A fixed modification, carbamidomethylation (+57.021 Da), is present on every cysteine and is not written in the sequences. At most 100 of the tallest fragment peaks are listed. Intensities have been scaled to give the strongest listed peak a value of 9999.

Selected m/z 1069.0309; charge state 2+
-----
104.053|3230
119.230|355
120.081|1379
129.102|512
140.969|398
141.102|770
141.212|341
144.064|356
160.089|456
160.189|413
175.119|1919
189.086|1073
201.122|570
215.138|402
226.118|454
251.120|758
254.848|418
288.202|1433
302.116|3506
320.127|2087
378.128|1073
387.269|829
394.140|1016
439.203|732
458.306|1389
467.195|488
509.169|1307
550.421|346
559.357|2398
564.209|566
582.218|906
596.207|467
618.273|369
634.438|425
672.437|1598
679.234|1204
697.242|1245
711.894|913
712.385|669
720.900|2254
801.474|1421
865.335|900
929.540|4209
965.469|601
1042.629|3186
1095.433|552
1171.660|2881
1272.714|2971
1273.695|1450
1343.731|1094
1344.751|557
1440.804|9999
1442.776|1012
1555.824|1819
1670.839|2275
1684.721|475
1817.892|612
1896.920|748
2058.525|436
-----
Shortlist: {"TSMFDDPATEIQELTAVIR": 0.99}
Mods: none | Elemental formula: C92H149N23O33S | Monoisotopic mass: 2136.0409 Da | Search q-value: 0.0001 | Order not shown by the fragments: T1-S2
Marked peaks: 104.05 -> imm(M), 120.08 -> imm(F), 175.12 -> y1, 189.09 -> b2, 215.14 -> int. LT, 288.20 -> y2, 302.12 -> b3-H2O, 320.13 -> b3, 378.13 -> int. FDD, 387.27 -> y3, 394.14 -> int. MFD, 458.31 -> y4, 467.20 -> b4, 509.17 -> int. MFDD, 559.36 -> y5, 564.21 -> b5-H2O, 582.22 -> b5, 672.44 -> y6, 679.23 -> b6-H2O, 697.24 -> b6, 711.89 -> y13-H2O^2, 712.39 -> y13-NH3^2, 720.90 -> y13^2, 801.47 -> y7, 865.34 -> b8, 929.54 -> y8, 1042.63 -> y9, 1095.43 -> b10, 1171.66 -> y10, 1272.71 -> y11, 1343.73 -> y12, 1440.80 -> y13, 1555.82 -> y14, 1670.84 -> y15, 1817.89 -> y16

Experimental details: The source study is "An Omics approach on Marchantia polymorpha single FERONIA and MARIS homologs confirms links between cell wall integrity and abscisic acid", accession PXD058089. Sample from Marchantia polymorpha. The sample: run type: fraction series; material: thallus with rhizoids; pooled conditions: Tak-1, Tak-2, Mpfer-1, Mpmri-1; extract: strong cation exchange fractionation; fraction: SCX fraction 6. Enzyme: trypsin. Spectra from Q Exactive Plus, fragmentation method HCD.